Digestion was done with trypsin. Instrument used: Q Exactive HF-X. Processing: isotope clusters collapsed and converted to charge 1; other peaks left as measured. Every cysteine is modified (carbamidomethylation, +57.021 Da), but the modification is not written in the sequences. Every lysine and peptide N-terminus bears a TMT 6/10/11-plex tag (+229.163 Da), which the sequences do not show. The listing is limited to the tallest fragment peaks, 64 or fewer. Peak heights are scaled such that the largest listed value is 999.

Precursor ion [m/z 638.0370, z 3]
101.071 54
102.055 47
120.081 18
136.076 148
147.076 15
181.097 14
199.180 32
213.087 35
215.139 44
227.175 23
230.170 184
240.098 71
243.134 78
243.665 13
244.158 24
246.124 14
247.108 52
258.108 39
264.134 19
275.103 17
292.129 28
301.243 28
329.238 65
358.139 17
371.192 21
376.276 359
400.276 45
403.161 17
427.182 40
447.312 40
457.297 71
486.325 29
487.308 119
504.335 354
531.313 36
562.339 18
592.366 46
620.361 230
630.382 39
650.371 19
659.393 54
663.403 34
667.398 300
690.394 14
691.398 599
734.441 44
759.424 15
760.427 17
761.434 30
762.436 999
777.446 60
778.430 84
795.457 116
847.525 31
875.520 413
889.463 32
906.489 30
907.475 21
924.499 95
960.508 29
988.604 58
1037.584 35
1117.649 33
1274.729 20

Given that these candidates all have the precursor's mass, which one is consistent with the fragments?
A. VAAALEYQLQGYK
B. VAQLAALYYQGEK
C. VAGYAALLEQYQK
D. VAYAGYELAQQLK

Choose C, VAGYAALLEQYQK.

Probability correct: 0.99
Interpreted peaks: 376.276 is y(1) | 504.335 is y(2) | 667.398 is y(3) | 795.457 is y(4) | 924.499 is y(5) | 1037.584 is y(6) | 329.238 is b(1) | 400.276 is b(2) | 457.297 is b(3) | 620.361 is b(4) | 691.398 is b(5) | 762.436 is b(6) | 875.520 is b(7) | 988.604 is b(8) | 1117.649 is b(9) | 486.325 is y(2)-H2O | 487.308 is y(2)-NH3 | 244.158 is y(2)-NH3 2+ | 650.371 is y(3)-NH3 | 777.446 is y(4)-H2O | 778.430 is y(4)-NH3 | 906.489 is y(5)-H2O | 907.475 is y(5)-NH3 | 1274.729 is y(9)-H2O | 301.243 is a(1) | 592.366 is a(4) | 663.403 is a(5) | 734.441 is a(6) | 847.525 is a(7) | 199.180 is int. LL-CO | 215.139 is int. LE-CO | 227.175 is int. LL | 240.098 is int. EQ-H2O | 243.134 is int. LE | 258.108 is int. EQ | 264.134 is int. QY-CO | 292.129 is int. QY | 371.192 is int. LEQ | 101.071 is imm(Q) | 102.055 is imm(E) | 136.076 is imm(Y) | 230.170 is cleaved tag